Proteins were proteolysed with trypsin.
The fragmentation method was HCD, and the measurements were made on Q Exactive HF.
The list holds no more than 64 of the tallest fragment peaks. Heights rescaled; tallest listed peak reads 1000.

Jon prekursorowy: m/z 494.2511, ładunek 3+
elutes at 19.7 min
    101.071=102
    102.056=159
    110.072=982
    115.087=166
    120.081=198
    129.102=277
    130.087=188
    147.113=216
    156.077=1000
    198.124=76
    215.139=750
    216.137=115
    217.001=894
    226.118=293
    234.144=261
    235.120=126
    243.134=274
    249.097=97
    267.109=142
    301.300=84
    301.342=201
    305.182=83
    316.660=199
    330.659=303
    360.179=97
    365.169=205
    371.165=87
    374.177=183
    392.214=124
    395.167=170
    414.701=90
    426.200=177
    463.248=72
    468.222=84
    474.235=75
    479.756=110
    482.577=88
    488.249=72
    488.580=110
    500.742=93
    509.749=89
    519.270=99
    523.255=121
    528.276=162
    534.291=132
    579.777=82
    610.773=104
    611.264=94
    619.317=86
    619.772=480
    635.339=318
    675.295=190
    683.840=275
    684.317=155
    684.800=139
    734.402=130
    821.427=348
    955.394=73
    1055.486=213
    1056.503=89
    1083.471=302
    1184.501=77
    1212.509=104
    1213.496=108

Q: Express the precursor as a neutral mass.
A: Neutral mass = 3 × (m/z − 1.00728) = 1479.731 Da.

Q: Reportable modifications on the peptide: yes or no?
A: No reportable modification.

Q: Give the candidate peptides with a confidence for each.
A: PQEAPHSVTAASASK (confident)

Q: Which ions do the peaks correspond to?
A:
110.072 → imm H
821.427 → y(9)
635.339 → y(7)
330.659 → b(6)^2+
226.118 → b(2)
129.102 → y(1)-18
683.840 → y(14)-17^2+
234.144 → y(2)
147.113 → y(1)
365.169 → b(7)-18^2+
130.087 → y(1)-17
374.177 → b(7)^2+
426.200 → b(4)
528.276 → y(11)^2+
102.056 → imm E
534.291 → y(6)
734.402 → y(8)
235.120 → internal PH
392.214 → y(4)
523.255 → b(5)
216.137 → y(2)-18
488.580 → parent-17^3+
479.756 → y(10)^2+
101.071 → imm Q
519.270 → y(11)-18^2+
500.742 → b(10)-18^2+
414.701 → b(8)-18^2+
509.749 → b(10)^2+
619.317 → y(13)-18^2+
305.182 → y(3)
579.777 → b(12)-18^2+
198.124 → a(2)
474.235 → b(9)^2+
488.249 → parent-18^3+
463.248 → y(5)

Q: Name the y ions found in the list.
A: y1, y2, y3, y4, y5, y6, y7, y8, y9, y10 and y11.

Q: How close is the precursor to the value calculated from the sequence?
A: Theory gives m/z 494.2512; the error is then -0.2 ppm.